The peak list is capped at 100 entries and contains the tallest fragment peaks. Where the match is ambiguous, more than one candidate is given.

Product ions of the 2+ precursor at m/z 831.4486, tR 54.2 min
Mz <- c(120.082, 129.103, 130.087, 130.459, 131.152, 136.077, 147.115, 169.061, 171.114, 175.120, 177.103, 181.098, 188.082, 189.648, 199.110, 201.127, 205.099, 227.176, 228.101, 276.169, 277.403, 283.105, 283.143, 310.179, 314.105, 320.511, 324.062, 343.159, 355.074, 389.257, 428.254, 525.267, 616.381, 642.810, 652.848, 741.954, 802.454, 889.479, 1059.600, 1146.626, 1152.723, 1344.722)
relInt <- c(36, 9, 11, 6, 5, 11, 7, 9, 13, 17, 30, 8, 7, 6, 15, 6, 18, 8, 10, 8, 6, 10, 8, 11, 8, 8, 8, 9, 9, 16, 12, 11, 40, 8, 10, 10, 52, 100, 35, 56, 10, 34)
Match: GFIPTSGLSGENLITR 0.99
Mods: none
Molecular formula: C73H120N20O24
Monoisotopic mass: 1660.8784 Da
Precursor mass error: +2.5 ppm
Explained intensity: 69%
Species: Homo sapiens
Observed mass: 1660.883 Da
Peak annotations:
175.120,y1 +R
276.169,y2 +T
389.257,y3 +I
616.381,y5 +NL
802.454,y7 +GE
889.479,y8 +S
1059.600,y10 +GL
1146.626,y11 +S
1344.722,y13 +PT
205.099,b2 +GF
177.103,a2
171.114,GL internal
181.098,PT-H2O internal
199.110,PT internal
201.127,LS internal
227.176,LI internal
120.082,imm F

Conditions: The sample was prepared from Homo sapiens. Fragmentation technique: HCD.